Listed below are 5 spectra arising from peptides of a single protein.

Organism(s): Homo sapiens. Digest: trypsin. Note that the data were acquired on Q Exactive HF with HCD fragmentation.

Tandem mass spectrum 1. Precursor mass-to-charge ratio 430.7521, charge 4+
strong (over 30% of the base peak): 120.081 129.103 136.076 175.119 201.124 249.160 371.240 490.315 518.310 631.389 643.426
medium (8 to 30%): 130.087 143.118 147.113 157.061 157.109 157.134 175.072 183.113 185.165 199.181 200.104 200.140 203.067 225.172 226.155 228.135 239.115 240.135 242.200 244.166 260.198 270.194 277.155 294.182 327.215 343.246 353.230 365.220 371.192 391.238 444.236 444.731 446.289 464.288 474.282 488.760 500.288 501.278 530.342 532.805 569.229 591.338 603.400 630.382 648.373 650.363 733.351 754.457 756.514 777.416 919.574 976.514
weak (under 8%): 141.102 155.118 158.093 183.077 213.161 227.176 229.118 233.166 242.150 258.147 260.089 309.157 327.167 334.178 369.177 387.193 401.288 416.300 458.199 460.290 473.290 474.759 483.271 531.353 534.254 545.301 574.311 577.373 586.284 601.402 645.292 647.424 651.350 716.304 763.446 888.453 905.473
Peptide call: RITFLIAQEKEFPK
Confidence in the match: 0.99
Identified fragments:
  120.081 Imm-F
  129.103 y1-H2O
  130.087 y1-NH3
  147.113 y1
  226.155 y2-H2O
  242.200 a2
  244.166 y2
  270.194 b2
  343.246 a3
  353.230 b3-H2O
  371.240 b3
  391.238 y3
  444.236 y7-H2O(2+)
  444.731 y7-NH3(2+)
  488.760 y8(2+)
  490.315 a4
  501.278 b4-NH3
  518.310 b4
  534.254 int(EKEF)
  545.301 y9(2+)
  603.400 a5
  631.389 b5
  648.373 y5
  777.416 y6
  888.453 y7-NH3
  905.473 y7
  976.514 y8

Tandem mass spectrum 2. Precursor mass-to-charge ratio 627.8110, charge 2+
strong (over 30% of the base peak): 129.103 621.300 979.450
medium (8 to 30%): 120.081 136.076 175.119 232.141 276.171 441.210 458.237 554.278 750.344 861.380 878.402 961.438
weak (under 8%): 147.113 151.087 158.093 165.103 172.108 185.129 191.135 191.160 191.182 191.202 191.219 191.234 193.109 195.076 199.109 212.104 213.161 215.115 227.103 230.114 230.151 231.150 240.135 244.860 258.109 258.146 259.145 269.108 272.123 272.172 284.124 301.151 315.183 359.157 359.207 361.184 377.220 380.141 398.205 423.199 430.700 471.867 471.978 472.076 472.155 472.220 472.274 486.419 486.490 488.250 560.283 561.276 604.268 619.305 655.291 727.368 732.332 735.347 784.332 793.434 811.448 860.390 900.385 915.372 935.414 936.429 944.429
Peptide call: FKTQEYPEGR
Confidence in the match: 0.99
Identified fragments:
  120.081 Imm-F
  136.076 Imm-Y
  158.093 y1-NH3
  175.119 y1
  199.109 int(PE-CO)
  212.104 int(TQ-H2O)
  215.115 y2-NH3
  227.103 int(PE)
  230.114 int(TQ)
  230.151 int(KT)
  232.141 y2
  258.109 int(QE)
  259.145 b2-NH3
  276.171 b2
  284.124 int(PEG)
  359.157 int(TQE)
  359.207 b3-H2O
  361.184 y3
  377.220 b3
  430.700 y7-H2O(2+)
  441.210 y4-NH3
  458.237 y4
  488.250 b4-NH3
  554.278 y9(2+)
  604.268 y5-NH3
  621.300 y5
  732.332 y6-H2O
  750.344 y6
  860.390 y7-H2O
  861.380 y7-NH3
  878.402 y7
  961.438 y8-H2O
  979.450 y8

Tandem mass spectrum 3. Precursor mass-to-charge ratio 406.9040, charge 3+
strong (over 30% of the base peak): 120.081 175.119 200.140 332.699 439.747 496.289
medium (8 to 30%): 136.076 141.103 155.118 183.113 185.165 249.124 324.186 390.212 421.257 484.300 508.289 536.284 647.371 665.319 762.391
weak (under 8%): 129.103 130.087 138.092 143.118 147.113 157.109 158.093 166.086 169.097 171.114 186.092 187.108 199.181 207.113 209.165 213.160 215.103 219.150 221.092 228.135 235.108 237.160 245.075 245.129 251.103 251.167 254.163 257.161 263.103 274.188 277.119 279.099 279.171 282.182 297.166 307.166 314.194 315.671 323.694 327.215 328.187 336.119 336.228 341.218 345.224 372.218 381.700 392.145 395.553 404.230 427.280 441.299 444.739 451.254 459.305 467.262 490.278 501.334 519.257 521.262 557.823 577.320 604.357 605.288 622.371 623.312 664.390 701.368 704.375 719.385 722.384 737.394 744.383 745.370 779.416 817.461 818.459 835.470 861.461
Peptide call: NILVDYGLRR
Confidence in the match: 0.99
Identified fragments:
  136.076 Imm-Y
  143.118 int(GL-CO)
  157.109 y1-H2O
  158.093 y1-NH3
  171.114 int(GL)
  175.119 y1
  185.165 int(LV-CO)
  187.108 int(VD-CO)
  200.140 a2
  213.160 int(LV)
  215.103 int(VD)
  221.092 int(YG)
  228.135 b2
  251.103 int(DY-CO)
  251.167 y4(2+)
  279.099 int(DY)
  314.194 y2-NH3
  327.215 int(GLR)
  328.187 int(LVD)
  332.699 y5(2+)
  336.119 int(DYG)
  341.218 b3
  381.700 y6-NH3(2+)
  390.212 y6(2+)
  427.280 y3-NH3
  439.747 y7(2+)
  484.300 y4-NH3
  490.278 int(YGLR)
  496.289 y8(2+)
  664.390 y5
  762.391 y6-NH3
  779.416 y6
  861.461 y7-NH3

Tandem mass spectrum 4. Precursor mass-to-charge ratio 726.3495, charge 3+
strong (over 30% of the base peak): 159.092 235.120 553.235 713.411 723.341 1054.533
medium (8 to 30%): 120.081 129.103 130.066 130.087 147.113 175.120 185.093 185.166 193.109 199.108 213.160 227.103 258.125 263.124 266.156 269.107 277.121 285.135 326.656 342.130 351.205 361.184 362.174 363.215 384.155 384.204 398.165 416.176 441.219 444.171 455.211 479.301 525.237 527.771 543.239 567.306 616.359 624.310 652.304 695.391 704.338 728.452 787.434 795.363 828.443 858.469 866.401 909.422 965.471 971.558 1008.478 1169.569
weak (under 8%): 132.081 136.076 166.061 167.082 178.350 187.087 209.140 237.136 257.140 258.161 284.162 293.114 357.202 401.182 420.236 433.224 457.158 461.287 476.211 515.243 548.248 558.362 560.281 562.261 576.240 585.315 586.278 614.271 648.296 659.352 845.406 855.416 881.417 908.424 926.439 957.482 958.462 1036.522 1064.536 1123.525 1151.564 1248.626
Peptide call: HMFHVAWVDPEDPHKGFK
Confidence in the match: 0.99
Identified fragments:
  120.081 Imm-F
  129.103 y1-H2O
  130.087 y1-NH3
  147.113 y1
  159.092 Imm-W
  199.108 int(PE-CO)
  209.140 int(HV-CO)
  227.103 int(PE)
  235.120 int(PH)
  237.136 int(HV)
  257.140 int(FH-CO)
  258.125 int(AW)
  269.107 b2
  277.121 b4(2+)
  285.135 int(FH)
  326.656 b5(2+)
  342.130 int(DPE)
  351.205 y3
  362.174 b6(2+)
  363.215 int(PHK)
  384.204 int(FHV)
  398.165 b3-H2O
  401.182 int(WVD)
  416.176 b3
  420.236 int(PHKG)
  455.211 b7(2+)
  457.158 int(DPED)
  461.287 y4-H2O
  479.301 y4
  515.243 int(MFHV)
  525.237 a4
  527.771 y9(2+)
  553.235 b4
  562.261 b9(2+)
  567.306 int(PHKGF)
  576.240 int(PEDPH)
  616.359 y5
  624.310 a5
  652.304 b5
  704.338 int(PEDPHK)
  713.411 y6
  723.341 b6
  828.443 y7
  909.422 b7
  957.482 y8
  1036.522 y9-H2O
  1054.533 y9
  1123.525 b9
  1169.569 y10

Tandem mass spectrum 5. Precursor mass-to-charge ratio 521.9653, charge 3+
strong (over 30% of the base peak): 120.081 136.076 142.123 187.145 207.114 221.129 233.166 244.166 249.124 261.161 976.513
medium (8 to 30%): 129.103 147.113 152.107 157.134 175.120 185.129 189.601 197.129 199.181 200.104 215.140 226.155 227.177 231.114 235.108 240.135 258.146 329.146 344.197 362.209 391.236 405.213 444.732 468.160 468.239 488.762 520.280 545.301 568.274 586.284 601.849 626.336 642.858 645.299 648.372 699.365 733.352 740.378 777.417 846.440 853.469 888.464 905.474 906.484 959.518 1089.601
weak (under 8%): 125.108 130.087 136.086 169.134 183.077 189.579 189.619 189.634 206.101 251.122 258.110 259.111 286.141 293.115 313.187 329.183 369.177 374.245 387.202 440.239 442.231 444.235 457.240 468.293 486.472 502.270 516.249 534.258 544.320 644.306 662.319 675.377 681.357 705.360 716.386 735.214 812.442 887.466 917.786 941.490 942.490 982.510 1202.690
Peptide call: ITFLIAQEKEFPK
Confidence in the match: 0.99
Identified fragments:
  120.081 Imm-F
  129.103 y1-H2O
  130.087 y1-NH3
  147.113 y1
  187.145 a2
  197.129 b2-H2O
  215.140 b2
  226.155 y2-H2O
  244.166 y2
  313.187 int(IAQ)
  329.146 int(AQE)
  344.197 b3-H2O
  362.209 b3
  374.245 int(FLI)
  387.202 int(KEF-H2O)
  391.236 y3
  405.213 int(KEF)
  442.231 int(IAQE)
  444.235 y7-H2O(2+)
  444.732 y7-NH3(2+)
  457.240 int(AQEK)
  488.762 y8(2+)
  502.270 y4-H2O
  520.280 y4
  534.258 int(EKEF)
  545.301 y9(2+)
  601.849 y10(2+)
  648.372 y5
  675.377 y11(2+)
  777.417 y6
  887.466 y7-H2O
  888.464 y7-NH3
  905.474 y7
  906.484 y7 isotope
  976.513 y8
  1089.601 y9
  1202.690 y10
Probable second peptide in the scan: AYIAYELNSVQHR [z=3] - y1 175.120, b2 235.108, y3 440.239, y5 626.336, y6 740.378, y7 853.469, y8 982.510

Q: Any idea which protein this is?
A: Acetyl-CoA carboxylase 2 (ACACB, O00763).